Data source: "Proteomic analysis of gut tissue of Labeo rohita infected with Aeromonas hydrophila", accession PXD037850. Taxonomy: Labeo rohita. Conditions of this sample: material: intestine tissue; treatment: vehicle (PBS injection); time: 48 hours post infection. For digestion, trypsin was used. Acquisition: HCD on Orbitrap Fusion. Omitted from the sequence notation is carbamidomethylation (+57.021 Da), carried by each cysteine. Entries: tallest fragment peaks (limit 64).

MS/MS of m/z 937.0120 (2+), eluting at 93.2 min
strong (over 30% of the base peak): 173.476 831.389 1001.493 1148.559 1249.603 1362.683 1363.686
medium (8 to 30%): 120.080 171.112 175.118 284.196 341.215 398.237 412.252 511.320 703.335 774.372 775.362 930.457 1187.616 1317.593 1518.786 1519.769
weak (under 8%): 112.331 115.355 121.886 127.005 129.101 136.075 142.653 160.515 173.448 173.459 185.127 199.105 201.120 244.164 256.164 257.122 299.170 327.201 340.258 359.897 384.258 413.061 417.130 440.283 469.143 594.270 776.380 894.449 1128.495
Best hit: VALAGVLTFAVGAGQVEDR (confidence 99%)
Modifications: none; Theoretical neutral mass: 1872.0105 Da; Precursor mass error: -0.6 ppm; Matched intensity: 59%; Bonds covered: 13 of 18; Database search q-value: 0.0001; Organism: Labeo rohita; Measured neutral mass: 1872.009 Da
Ion assignments: immonium F 120.080 | b_2 171.112 | y_1 175.118 | int(AL) 185.127 | int(ALA) 256.164 | int(AGQ) 257.122 | b_3 284.196 | int(AVGA) 299.170 | int(LAGV) 341.215 | a_5 384.258 | b_5 412.252 | b_6 511.320 | y_6 703.335 | y_7 774.372 | y_8 831.389 | y_9 930.457 | y_10 1001.493 | y_11 1148.559 | y_12 1249.603 | y_13 1362.683 | y_13 iso1 1363.686 | y_15 1518.786